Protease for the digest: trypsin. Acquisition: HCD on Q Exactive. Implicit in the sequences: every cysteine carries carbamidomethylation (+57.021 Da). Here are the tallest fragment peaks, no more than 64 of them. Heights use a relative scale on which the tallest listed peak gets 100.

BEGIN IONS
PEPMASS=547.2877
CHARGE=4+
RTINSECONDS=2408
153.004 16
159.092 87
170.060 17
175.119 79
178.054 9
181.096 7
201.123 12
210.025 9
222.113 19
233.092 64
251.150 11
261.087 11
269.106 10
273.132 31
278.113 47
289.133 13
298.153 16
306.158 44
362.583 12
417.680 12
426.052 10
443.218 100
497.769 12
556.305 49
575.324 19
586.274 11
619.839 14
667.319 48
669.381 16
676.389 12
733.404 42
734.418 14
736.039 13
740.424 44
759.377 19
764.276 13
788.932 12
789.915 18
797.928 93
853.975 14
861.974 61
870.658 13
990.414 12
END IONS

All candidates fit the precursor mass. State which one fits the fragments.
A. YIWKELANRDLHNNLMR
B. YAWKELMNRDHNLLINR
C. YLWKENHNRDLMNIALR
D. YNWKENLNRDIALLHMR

D, i.e. YNWKENLNRDIALLHMR.

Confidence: secure
Fragment matches: {"imm(W)": 159.09, "y1": 175.12, "y3++": 222.11, "int(LH)": 251.15, "b2-NH3": 261.09, "int(HM)": 269.11, "b2": 278.11, "y2-NH3": 289.13, "y2": 306.16, "y3": 443.22, "y4": 556.31, "y10++": 619.84, "b10++": 667.32, "y5": 669.38, "y11++": 676.39, "y12++": 733.40, "y6": 740.42, "b12++": 759.38, "y13++": 797.93, "y14++": 861.97}